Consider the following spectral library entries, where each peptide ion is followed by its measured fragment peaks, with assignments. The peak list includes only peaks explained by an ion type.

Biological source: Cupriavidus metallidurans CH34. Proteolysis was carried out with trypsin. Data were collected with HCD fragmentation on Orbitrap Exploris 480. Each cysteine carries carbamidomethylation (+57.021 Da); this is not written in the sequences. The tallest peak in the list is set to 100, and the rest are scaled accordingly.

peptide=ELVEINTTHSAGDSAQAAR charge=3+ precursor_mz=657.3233
mz 1171.548 intens 13 y12
mz 1070.500 intens 30 y11
mz 933.438 intens 63 y10
mz 864.417 intens 24 y17²⁺
mz 846.406 intens 25 y9
mz 814.877 intens 18 y16²⁺
mz 806.377 intens 16 y16-NH3²⁺
mz 805.886 intens 8 y16-H2O²⁺
mz 775.366 intens 20 y8
mz 750.369 intens 22 y15²⁺
mz 693.823 intens 16 y14²⁺
mz 603.320 intens 16 y6
mz 535.756 intens 26 y11²⁺
mz 526.748 intens 11 y11-H2O²⁺
mz 342.205 intens 8 b3
mz 324.192 intens 13 b3-H2O
mz 243.134 intens 37 b2
mz 229.119 intens 29 internal-VE
mz 225.122 intens 14 b2-H2O
mz 215.139 intens 100 a2
mz 175.118 intens 35 y1
Certainty: 0.99